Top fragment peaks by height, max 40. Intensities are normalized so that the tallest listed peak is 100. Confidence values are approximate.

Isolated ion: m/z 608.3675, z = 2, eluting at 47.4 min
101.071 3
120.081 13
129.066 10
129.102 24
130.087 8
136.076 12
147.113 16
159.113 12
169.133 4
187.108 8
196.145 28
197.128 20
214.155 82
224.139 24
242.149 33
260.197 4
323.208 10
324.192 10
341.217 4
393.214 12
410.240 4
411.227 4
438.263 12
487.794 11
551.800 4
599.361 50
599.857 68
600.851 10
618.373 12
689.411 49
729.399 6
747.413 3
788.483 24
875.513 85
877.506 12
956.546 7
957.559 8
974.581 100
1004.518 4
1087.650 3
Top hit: QIVSVAARMLK
Conf.: 0.99
Modifications: none
Error: +2.9 ppm
Bonds covered: 7 of 10
Precursor neutral mass: 1214.720 Da
Stretches of unproven order: Q1-I2, A7-M9
Explained peaks:
y9 974.581
y8 875.513
a2 214.155
prec-NH3++ 599.857
prec-H2O++ 599.361
y6 689.411
b2 242.149
b2-H2O 224.139
y1-H2O 129.102
y7 788.483
y1 147.113
y5 618.373
y8++ 438.263
internal VS-CO 159.113
y9++ 487.794
b3-H2O 323.208
b3-NH3 324.192
internal VS 187.108
y9-NH3 957.559
y1-NH3 130.087
b4-NH3 411.227
y2 260.197
b4-H2O 410.240
b3 341.217
a1 101.071

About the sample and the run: Species: Homo sapiens. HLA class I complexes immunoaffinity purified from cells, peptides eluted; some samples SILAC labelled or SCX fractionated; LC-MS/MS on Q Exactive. Conditions of this sample: strain: SUP-B15; material: cells; extract: HLA class I bound peptides (immunoprecipitation); method: Q Exactive. Fragmentation was done with HCD.